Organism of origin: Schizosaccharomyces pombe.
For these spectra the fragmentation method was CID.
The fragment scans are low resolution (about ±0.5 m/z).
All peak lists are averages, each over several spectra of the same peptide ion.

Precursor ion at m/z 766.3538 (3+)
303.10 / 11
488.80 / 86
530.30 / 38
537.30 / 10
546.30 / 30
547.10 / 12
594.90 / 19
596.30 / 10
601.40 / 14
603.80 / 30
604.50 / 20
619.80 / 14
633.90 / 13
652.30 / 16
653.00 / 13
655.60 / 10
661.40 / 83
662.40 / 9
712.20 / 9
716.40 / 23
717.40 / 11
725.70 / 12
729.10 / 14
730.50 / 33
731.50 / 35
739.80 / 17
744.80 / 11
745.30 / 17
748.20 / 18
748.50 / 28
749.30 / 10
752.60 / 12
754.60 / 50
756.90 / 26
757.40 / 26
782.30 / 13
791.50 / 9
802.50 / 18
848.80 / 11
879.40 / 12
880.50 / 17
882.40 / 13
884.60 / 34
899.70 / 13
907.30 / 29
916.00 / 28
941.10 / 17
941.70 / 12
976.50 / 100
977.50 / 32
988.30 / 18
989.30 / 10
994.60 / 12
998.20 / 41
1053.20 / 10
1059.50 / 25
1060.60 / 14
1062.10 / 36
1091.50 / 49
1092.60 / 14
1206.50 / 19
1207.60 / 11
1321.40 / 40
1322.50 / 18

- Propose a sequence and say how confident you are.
  SHSALTDFEAFDPYDANIQR (99%)

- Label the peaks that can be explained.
  303.10 -> y2, 488.80 -> y8++, 530.30 -> y4, 546.30 -> y9++, 594.90 -> b11-H2O++, 601.40 -> y5, 603.80 -> b11++, 619.80 -> y10++, 652.30 -> b12-H2O++, 655.60 -> y11++, 661.40 -> b12++, 712.20 -> b7, 716.40 -> y6, 717.40 -> y6 13C, 782.30 -> b14-H2O++, 791.50 -> b14++, 848.80 -> b15++, 879.40 -> y7, 884.60 -> b16++, 941.70 -> b17++, 976.50 -> y8, 977.50 -> y8 13C, 998.20 -> b18++, 1053.20 -> b19-H2O++, 1059.50 -> b10, 1060.60 -> b10 13C, 1062.10 -> b19++, 1091.50 -> y9, 1092.60 -> y9 13C, 1206.50 -> b11, 1207.60 -> b11 13C